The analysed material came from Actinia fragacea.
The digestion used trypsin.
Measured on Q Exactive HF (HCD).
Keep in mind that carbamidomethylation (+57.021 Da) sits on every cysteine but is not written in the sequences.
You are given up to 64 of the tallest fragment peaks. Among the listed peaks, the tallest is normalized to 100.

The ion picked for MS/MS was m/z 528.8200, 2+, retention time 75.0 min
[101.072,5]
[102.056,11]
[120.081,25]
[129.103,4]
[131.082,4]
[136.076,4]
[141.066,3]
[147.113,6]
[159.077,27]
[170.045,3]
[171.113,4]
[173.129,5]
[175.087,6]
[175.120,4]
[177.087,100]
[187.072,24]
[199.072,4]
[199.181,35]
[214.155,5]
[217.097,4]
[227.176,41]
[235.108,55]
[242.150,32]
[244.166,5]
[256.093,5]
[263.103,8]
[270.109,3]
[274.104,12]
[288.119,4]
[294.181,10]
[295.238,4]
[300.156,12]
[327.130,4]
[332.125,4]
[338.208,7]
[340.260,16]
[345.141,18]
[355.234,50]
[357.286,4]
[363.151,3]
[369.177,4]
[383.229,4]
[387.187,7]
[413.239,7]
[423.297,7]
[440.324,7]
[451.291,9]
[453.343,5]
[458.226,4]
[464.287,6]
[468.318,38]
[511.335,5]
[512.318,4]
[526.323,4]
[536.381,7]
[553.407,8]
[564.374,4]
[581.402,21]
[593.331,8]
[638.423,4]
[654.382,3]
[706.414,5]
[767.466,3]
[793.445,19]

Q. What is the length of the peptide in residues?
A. The peptide is 10 residues long.

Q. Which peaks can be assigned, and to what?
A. 101.072 imm Q | 102.056 imm E | 159.077 y2-H2O | 171.113 internal IG | 177.087 y2 | 187.072 internal GE | 199.181 a2 | 214.155 internal LQ-CO | 227.176 b2 | 242.150 internal LQ | 256.093 internal GES-H2O | 274.104 internal GES | 288.119 y3-H2O | 300.156 internal IGE | 340.260 b3 | 345.141 y4-H2O | 355.234 internal LLQ | 363.151 y4 | 387.187 internal IGES | 413.239 internal LIGE | 440.324 a4 | 451.291 b4-NH3 | 458.226 y5-H2O | 468.318 b4 | 553.407 a5 | 564.374 b5-NH3 | 581.402 b5

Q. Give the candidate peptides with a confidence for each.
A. ILLQLIGESA
Posterior probability: 0.99

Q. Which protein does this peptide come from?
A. Annexin (LOC116292804, A0A6P8HTJ7, Actinia tenebrosa), residues 476 to 485.

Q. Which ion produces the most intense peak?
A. At m/z 177.087: y2, corresponding to the last 2 residues (SA), charge 1+.

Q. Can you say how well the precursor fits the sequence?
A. The expected m/z is 528.8186, making the error +2.6 ppm.

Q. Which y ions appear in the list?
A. y2 and y4.